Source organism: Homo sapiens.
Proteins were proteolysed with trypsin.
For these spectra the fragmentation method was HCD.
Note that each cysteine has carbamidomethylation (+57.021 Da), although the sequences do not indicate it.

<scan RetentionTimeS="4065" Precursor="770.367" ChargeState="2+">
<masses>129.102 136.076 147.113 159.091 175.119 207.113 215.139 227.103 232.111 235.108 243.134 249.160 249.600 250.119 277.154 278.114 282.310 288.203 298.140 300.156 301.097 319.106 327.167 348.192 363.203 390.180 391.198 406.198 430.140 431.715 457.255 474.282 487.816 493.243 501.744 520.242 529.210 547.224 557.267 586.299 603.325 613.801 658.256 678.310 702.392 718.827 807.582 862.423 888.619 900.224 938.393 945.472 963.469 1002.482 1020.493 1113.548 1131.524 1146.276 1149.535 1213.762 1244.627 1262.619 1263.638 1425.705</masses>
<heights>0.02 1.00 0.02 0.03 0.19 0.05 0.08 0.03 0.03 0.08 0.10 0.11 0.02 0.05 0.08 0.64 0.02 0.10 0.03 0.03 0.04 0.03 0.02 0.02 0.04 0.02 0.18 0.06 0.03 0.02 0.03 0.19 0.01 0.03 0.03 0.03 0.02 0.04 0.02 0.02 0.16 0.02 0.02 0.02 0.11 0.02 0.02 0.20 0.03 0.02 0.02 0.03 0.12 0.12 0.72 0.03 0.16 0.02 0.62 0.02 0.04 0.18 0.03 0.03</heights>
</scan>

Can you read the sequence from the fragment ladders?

The precursor has m/z 770.367 and charge 2+, which gives a neutral mass of 1538.719 Da.

The y ions, taken from the C-terminus, build up from water plus a proton (19.018):
y1 175.119: +156.101 = R
y2 288.203: +113.084 = L/I
y3 474.282: +186.079 = W
y4 603.325: +129.043 = E
y5 702.392: +99.067 = V
y6 862.423: +160.031 = C(+57.02)
y7 963.469: +101.046 = T
y8 1020.493: +57.024 = G
y9 1149.535: +129.042 = E
y10 1262.619: +113.084 = L/I
From the last y ion to the intact peptide (MH+): 277.11 = a mass that would fit N + Y

In the b series, reading runs from the N-terminus and begins at a proton (1.007):
b2 278.114: +277.107 = a mass that would fit N + Y
b3 391.198: +113.084 = L/I
b4 520.242: +129.044 = E
b6 678.310: +158.068 = a mass that would fit A + S, or G + T

From these steps alone: <277.107>LEGTCVEWLR. Each L may be isoleucine.

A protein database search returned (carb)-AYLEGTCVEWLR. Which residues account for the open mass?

277.107 = (carb)-AY (calculated 277.106)
Its calculated mass is 1538.719 Da, and the precursor gives 1538.719.

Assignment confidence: firm, 99%
Fragment assignments: imm(Y) 136.076 | imm(W) 159.091 | y1 175.119 | internal LE-CO 215.139 | internal LE 243.134 | internal YL-CO 249.160 | a2 250.119 | internal YL 277.154 | b2 278.114 | y2 288.203 | internal LEG 300.156 | internal GTC-H2O 301.097 | internal GTC 319.106 | a3 363.203 | b3 391.198 | internal YLE 406.198 | y6++ 431.715 | y3-NH3 457.255 | y3 474.282 | y8-H2O++ 501.744 | b4 520.242 | y4-NH3 586.299 | y4 603.325 | b6 678.310 | y5 702.392 | y6 862.423 | y7 963.469 | y8-H2O 1002.482 | y8 1020.493 | y9-H2O 1131.524 | y9 1149.535 | y10 1262.619